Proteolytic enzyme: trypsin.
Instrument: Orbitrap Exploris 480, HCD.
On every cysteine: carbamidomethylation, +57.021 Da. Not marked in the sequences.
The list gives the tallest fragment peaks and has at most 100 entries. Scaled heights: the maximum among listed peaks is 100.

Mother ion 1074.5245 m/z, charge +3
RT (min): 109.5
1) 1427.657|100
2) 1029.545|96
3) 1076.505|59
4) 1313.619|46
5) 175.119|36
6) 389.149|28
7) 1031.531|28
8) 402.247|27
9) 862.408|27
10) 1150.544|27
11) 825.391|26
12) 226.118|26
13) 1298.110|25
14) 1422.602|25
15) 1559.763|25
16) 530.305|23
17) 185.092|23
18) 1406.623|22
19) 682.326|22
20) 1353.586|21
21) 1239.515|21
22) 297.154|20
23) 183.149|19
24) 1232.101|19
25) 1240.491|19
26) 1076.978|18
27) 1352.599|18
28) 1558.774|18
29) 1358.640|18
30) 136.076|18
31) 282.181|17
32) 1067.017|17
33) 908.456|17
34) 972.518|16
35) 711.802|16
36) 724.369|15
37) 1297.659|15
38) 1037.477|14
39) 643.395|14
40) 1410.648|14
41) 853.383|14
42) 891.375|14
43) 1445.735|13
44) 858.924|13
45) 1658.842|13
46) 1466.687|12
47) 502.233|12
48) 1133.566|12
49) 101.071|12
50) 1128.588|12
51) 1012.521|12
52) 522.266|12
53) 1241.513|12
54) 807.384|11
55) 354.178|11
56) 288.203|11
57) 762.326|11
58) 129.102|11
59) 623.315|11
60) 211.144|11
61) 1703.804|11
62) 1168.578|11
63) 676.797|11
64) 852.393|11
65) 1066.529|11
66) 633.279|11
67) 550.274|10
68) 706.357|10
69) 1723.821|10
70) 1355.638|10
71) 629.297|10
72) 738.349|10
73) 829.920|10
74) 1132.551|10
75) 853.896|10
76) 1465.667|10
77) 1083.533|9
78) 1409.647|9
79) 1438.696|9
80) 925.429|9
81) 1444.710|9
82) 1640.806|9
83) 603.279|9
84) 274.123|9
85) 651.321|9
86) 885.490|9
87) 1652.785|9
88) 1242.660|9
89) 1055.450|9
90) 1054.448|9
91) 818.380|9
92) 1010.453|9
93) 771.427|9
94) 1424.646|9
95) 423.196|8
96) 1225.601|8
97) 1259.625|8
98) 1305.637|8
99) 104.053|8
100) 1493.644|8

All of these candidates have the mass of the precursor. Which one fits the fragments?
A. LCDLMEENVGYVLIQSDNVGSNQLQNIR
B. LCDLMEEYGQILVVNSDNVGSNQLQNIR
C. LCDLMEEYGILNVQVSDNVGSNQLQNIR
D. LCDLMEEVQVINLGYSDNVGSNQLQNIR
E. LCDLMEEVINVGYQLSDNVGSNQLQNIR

Option B: LCDLMEEYGQILVVNSDNVGSNQLQNIR. How many b and y ions match? 16 for A, 20 for B, 16 for C, 16 for D and 16 for E.

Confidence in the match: 99%
Annotated peaks:
y1: 175.12
y2: 288.20
y3: 402.25
y4: 530.31
y5: 643.40
y7: 885.49
y8: 972.52
y9: 1029.55
y11: 1242.66
y13: 1444.71
y14: 1558.77
b2: 274.12
b3: 389.15
b4: 502.23
b5: 633.28
b6: 762.33
b7: 891.38
b10: 1239.52
b11: 1352.60
b12: 1465.67
y9-17: 1012.52
y15-17: 1640.81
imm Q: 101.07
imm M: 104.05
imm Y: 136.08